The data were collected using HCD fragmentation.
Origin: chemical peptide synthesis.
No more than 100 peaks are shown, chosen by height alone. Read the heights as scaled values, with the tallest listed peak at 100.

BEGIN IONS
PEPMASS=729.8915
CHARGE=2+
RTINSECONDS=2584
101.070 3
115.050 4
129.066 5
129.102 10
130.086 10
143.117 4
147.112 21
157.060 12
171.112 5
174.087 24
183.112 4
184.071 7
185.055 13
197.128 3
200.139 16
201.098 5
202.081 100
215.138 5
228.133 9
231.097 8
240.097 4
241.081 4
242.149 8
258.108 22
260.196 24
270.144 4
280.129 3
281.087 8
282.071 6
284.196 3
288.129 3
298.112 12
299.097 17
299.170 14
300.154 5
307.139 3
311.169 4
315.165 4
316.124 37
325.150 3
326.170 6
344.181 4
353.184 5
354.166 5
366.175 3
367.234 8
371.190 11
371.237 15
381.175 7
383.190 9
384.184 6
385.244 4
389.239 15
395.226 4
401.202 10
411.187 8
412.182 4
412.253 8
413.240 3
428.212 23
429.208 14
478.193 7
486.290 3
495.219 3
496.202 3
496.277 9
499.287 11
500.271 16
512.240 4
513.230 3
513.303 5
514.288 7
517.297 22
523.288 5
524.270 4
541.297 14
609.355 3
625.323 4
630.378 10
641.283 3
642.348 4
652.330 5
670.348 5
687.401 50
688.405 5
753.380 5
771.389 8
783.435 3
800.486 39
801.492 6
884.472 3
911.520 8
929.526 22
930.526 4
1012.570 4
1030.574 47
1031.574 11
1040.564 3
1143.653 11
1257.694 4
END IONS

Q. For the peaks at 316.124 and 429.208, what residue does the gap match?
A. A residue mass of 113.084, that of leucine or isoleucine (L/I), matches the observed gap of 113.084.

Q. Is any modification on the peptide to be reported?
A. None.

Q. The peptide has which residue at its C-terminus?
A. It is lysine (K).

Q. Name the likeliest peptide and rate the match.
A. NSNLTELGLQEIK
Posterior probability: 99%

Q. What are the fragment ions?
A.
  101.070 imm Q
  129.102 y1-H2O
  130.086 y1-NH3
  143.117 int LG-CO
  147.112 y1
  171.112 int LG
  174.087 a2
  184.071 b2-H2O
  185.055 b2-NH3
  197.128 int LT-H2O
  200.139 int NL-CO
  202.081 b2
  215.138 int LT
  228.133 int NL
  231.097 int TE
  240.097 int QE-H2O
  242.149 int LQ
  258.108 int QE
  260.196 y2
  284.196 int LGL
  288.129 a3
  298.112 b3-H2O
  299.097 b3-NH3
  299.170 int GLQ
  300.154 int ELG
  315.165 int SNL
  316.124 b3
  326.170 int LTE-H2O
  344.181 int LTE
  371.190 int LQE
  389.239 y3
  401.202 int TELG
  412.182 b4-NH3
  412.253 int LGLQ
  413.240 int ELGL
  428.212 int GLQE
  429.208 b4
  499.287 y4-H2O
  500.271 y4-NH3
  512.240 b5-H2O
  513.230 b5-NH3
  517.297 y4
  630.378 y5
  641.283 b6-H2O
  687.401 y6
  688.405 y6+i
  800.486 y7
  801.492 y7+i
  911.520 y8-H2O
  929.526 y8
  930.526 y8+i
  1012.570 y9-H2O
  1030.574 y9
  1031.574 y9+i
  1143.653 y10
  1257.694 y11

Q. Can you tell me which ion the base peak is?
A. The ion b2 gives the peak at m/z 202.081; it corresponds to the first 2 residues (NS), charge 1+.

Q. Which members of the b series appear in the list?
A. b2, b3 and b4.

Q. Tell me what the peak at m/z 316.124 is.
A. m/z 316.124 is labelled b3, which refers to the first 3 residues (NSN), charge 1+.